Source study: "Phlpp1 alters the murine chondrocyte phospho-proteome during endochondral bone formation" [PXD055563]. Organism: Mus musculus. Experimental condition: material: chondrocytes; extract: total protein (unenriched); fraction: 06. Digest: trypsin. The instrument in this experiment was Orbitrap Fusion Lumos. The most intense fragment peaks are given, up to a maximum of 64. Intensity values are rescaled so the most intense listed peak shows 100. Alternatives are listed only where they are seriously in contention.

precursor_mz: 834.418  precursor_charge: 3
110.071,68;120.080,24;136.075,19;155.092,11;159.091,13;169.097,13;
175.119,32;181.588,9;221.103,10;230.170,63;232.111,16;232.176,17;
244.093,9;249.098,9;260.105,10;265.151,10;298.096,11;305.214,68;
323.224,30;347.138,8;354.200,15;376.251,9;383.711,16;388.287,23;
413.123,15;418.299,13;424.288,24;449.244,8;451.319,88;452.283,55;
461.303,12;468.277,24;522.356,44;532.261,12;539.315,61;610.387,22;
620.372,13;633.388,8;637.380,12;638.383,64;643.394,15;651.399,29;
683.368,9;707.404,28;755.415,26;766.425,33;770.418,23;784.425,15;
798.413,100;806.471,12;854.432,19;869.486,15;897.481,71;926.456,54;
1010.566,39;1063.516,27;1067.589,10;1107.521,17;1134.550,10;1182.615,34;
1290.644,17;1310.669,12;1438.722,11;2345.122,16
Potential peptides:
#1 (+304.21)-FSVC(+57.02)VLGDQQHC(+57.02)DEAK(+304.21) - very high
PTMs: a TMTpro tag on the N-terminus, carbamidomethylation on C4, carbamidomethylation on C12 and a TMTpro tag on K16
Molecular formula: C94[13C]14H171N25[15N]4O34S2
Theoretical neutral mass: 2500.2336 Da
Share of listed intensity explained: 66%
Bond coverage: 15 of 15
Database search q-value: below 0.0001
Organism: Mus musculus
Measured neutral mass: 2500.232 Da
Order not shown by the fragments: none
Fragment assignments:
110.071	imm H
120.080	imm F
232.111	internal VC(+57.02)-CO
244.093	internal DQ
260.105	internal VC(+57.02)
298.096	internal HC(+57.02)
305.214	intact tag
347.138	internal SVC(+57.02)
413.123	internal HC(+57.02)D
424.288	a1
451.319	y1
452.283	b1
522.356	y2
532.261	y6++
539.315	b2
610.387	a3
620.372	b3-H2O
633.388	y3-H2O
638.383	b3
651.399	y3
766.425	y4
770.418	a4
798.413	b4
869.486	a5
897.481	b5
926.456	y5
1010.566	b6
1063.516	y6
1067.589	b7
1182.615	b8
1310.669	b9
1438.722	b10